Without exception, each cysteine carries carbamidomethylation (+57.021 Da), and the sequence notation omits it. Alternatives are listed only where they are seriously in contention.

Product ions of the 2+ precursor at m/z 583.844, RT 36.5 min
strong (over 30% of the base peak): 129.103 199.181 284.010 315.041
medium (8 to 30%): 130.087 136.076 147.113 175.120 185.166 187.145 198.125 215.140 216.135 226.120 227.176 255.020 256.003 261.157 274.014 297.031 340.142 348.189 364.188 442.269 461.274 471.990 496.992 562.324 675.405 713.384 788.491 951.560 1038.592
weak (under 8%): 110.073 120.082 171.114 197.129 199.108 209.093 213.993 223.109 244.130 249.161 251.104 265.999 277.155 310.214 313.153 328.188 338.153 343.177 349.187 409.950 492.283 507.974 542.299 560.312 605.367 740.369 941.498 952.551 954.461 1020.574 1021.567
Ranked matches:
* KSYLLTLSNK (confident, 99%)
Modified residues: none; Chemical formula: C53H91N13O16; Explained intensity: 44%; Bond coverage: 9 of 9; Species: Homo sapiens; Precursor neutral mass: 1165.673 Da; Order not shown by the fragments: none
Annotation:
y1-H2O 129.103
y1-NH3 130.087
imm(Y) 136.076
y1 147.113
b2-H2O 198.125
b2-NH3 199.108
b2 216.135
y2-NH3 244.130
y2 261.157
y3 348.189
internal SYL 364.188
y4 461.274
b4 492.283
y5 562.324
b5 605.367
y6 675.405
y7 788.491
y8 951.560
b9 1020.574
y9-NH3 1021.567
y9 1038.592

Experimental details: The material is from Homo sapiens. The sample was digested using trypsin. Acquired with HCD fragmentation.